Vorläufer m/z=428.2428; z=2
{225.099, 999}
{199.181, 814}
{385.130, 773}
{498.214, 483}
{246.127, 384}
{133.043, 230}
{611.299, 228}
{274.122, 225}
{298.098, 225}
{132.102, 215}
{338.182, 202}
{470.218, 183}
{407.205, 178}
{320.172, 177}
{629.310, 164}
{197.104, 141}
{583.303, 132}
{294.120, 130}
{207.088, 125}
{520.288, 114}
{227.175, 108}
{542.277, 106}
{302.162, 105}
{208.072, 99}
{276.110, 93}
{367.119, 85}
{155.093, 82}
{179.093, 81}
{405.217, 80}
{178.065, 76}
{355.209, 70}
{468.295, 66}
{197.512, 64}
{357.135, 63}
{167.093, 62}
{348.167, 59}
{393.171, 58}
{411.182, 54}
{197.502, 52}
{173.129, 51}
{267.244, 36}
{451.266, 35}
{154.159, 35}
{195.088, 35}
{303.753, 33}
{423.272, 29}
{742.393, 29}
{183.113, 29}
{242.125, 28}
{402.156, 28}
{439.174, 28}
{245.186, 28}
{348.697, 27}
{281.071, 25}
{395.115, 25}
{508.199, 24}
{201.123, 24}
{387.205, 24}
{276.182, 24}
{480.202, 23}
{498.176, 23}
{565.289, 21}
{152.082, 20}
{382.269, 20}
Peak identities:
mz,ion
132.102,y1+
245.186,y2+
405.217,y3+
542.277,y4+
629.310,y5+
742.393,y6+
227.175,b2+
451.266,b4+
611.299,b5+
387.205,y3-H2O+
199.181,a2+
423.272,a4+
583.303,a5+
320.172,LSH-H2O internal
338.182,LSH internal
367.119,SHC[+57.0215]-H2O internal
385.130,SHC[+57.0215] internal
411.182,HC[+57.0215]L internal
498.214,LSHC[+57.0215] internal
133.043,imm C(cam)
Peptide: LLSHC[+57.0215]LL - 0.90
Chemical formula: C38H66N10O10S
Monoisotopic mass: 854.4684 Da
Share of listed intensity explained: 48%
Backbone bonds with an ion: 6 of 6
Precursor neutral mass: 854.471 Da
Peptide ends: one end was not made by the enzyme
Stretches of unproven order: none

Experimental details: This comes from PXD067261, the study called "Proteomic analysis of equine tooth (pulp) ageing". This one is from Equus caballus. Sample conditions: material: dental pulp of cheek tooth; extract: guanidine hydrochloride extract. The digestion used trypsin. Data acquired on Q Exactive HF.